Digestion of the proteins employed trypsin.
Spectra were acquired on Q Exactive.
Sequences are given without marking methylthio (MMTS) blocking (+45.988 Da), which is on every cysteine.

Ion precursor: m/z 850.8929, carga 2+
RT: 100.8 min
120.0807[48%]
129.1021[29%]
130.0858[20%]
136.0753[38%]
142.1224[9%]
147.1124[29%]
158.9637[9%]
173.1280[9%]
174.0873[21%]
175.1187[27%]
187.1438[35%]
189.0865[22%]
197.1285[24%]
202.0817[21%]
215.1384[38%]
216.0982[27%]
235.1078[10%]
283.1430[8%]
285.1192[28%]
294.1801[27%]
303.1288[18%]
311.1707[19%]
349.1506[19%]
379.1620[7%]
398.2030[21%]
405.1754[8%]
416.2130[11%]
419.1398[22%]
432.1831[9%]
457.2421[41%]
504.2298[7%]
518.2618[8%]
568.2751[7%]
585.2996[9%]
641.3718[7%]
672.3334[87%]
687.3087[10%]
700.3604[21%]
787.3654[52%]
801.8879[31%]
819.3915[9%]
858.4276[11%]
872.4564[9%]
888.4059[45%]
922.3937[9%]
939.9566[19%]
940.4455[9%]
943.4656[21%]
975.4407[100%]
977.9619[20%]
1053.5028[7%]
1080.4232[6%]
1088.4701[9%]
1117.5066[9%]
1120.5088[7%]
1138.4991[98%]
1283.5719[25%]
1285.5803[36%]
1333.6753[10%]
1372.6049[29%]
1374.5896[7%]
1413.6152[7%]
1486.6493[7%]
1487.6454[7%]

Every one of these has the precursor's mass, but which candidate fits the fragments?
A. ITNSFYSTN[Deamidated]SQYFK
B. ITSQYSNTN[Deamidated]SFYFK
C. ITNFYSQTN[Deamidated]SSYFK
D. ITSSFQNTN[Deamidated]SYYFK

The answer is A.

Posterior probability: 99%
Explained peaks:
y1	147.1124
y2	294.1801
y3	457.2421
y4	585.2996
y5	672.3334
y6	787.3654
y7	888.4059
y8	975.4407
y9	1138.4991
y10	1285.5803
y11	1372.6049
y12	1486.6493
b2	215.1384
b4	416.2130
y1-H2O	129.1021
y1-NH3	130.0858
y4-NH3	568.2751
b2-H2O	197.1285
b3-H2O	311.1707
b4-H2O	398.2030
a2	187.1438
int NS-CO	174.0873
int ST	189.0865
int NS	202.0817
int TN	216.0982
int SF	235.1078
int TNS-H2O	285.1192
int TNS	303.1288
int NSF	349.1506
int SQY	379.1620
F immonium	120.0807
Y immonium	136.0753
y12+i	1487.6454